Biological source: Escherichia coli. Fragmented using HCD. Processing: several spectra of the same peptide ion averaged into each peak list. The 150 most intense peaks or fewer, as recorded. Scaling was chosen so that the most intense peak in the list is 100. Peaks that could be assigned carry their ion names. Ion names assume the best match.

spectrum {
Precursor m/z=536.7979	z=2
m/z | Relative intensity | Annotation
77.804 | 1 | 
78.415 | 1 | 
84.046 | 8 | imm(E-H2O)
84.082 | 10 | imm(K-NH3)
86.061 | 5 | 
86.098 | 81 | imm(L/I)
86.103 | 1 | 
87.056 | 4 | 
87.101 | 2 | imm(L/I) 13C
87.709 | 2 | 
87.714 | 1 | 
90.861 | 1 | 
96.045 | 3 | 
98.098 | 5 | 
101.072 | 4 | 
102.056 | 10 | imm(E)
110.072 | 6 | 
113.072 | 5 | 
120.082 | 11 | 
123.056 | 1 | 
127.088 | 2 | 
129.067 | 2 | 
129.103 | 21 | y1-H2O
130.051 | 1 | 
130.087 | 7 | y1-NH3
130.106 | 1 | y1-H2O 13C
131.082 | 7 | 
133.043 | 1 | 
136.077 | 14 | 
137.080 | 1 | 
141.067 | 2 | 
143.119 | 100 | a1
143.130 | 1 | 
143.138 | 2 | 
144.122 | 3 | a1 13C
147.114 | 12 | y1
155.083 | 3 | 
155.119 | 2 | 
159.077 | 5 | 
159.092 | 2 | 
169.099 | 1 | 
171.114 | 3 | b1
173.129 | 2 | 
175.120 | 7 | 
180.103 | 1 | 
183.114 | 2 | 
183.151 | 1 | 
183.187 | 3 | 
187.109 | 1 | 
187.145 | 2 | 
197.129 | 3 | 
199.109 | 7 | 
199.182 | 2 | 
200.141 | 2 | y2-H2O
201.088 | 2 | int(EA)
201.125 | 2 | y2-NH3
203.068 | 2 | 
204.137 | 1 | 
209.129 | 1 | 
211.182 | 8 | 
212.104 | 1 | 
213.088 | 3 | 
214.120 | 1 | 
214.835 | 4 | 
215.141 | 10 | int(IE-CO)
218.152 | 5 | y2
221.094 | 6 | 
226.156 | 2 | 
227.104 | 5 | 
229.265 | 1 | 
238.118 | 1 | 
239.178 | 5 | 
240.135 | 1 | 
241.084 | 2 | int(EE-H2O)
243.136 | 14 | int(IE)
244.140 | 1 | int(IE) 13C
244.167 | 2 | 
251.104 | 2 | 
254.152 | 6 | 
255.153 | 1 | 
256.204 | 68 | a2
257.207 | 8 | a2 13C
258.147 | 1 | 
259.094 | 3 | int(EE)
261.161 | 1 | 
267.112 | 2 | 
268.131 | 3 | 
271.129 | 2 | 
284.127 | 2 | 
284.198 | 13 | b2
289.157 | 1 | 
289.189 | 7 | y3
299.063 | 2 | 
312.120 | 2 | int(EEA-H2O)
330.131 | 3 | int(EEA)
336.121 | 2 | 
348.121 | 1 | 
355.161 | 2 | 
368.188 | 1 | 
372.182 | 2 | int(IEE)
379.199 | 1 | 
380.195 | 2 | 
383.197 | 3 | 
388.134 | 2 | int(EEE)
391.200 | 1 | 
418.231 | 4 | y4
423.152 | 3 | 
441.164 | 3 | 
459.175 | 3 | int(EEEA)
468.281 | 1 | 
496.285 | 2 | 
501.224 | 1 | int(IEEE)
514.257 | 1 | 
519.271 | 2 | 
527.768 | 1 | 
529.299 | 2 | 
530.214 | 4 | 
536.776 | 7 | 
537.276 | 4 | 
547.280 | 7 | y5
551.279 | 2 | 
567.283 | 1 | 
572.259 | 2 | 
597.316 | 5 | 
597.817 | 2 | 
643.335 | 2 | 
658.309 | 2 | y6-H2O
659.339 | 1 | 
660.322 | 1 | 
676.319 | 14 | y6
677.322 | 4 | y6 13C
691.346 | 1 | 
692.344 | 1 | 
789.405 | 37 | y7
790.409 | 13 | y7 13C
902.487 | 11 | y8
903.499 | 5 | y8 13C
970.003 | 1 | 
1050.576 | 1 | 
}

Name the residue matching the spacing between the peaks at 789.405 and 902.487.
Gap: 113.082 | Match: leucine or isoleucine (L/I) | Residue mass: 113.084

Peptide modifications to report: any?
Yes, the peptide is modified: carbamidomethylation on the N-terminus.

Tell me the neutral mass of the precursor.
1071.581 Da, where the mass equals 2 times (m/z − 1.00728).

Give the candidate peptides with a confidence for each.
(+57.02)-LLIEEEAAK - very strong, 99%

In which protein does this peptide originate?
ATP-dependent protease ATPase subunit HslU (hslU, P0A6H5), residues 224 to 232.

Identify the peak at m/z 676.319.
m/z 676.319 is labelled y6, which refers to the last 6 residues (EEEAAK), charge 1+.